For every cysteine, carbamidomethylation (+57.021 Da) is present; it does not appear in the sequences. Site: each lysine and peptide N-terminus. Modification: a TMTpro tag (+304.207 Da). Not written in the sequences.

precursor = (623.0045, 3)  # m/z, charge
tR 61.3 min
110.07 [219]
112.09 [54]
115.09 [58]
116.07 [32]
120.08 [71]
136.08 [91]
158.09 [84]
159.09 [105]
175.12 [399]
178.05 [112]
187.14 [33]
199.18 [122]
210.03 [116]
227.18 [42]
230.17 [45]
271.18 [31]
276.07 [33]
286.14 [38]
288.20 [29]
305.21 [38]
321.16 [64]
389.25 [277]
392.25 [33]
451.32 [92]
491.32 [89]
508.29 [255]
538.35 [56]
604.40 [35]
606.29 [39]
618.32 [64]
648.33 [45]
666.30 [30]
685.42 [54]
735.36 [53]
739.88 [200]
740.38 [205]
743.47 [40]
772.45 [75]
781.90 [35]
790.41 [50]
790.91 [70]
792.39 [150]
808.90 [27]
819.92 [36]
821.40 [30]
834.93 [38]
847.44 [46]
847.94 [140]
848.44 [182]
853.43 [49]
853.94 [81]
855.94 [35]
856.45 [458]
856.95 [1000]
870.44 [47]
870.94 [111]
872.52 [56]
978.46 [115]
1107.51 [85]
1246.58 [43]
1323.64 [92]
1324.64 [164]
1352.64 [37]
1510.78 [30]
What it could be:
1. SVIREWGSGSDTLR	confident
Elemental formula: C74[13C]7H132N22[15N]2O26
Bond coverage: 11 of 13
Specificity: one end was not made by the enzyme
Stretches of unproven order: G9-D11
Assignments: 175.12: y(1); 389.25: y(3); 740.38: b(11)^2 iso1; 739.88: b(11)^2; 792.39: y(8); 978.46: y(9); 159.09: immonium W; 491.32: b(2); 1107.51: y(10); 158.09: y(1)-NH3; 790.91: b(12)^2 iso1; 872.52: b(5)-NH3; 112.09: immonium R-NH3; 735.36: y(7); 790.41: b(12)^2; 648.33: y(6); 1246.58: y(11)-NH3; 743.47: b(4)-NH3; 305.21: cleaved tag; 604.40: b(3); 392.25: b(1); 271.18: y(2)-NH3; 288.20: y(2)

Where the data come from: Species in the dataset: Acyrthosiphon pisum and Mus musculus. Sample details: material: tissue membrane protein fraction (pooled TMT mix of six tissues); tmt channels: kidney, heart, brain, liver, brown adipose tissue, white adipose tissue (2 replicates each), tissue mixture; extract: SDC-ACE enriched de-palmitoylated peptides; method: TMTpro labelling, high pH RP fractionation, Orbitrap Exploris 480, HCD; fraction: high pH fraction 04. The proteins were cleaved with trypsin. The fragments were produced by HCD.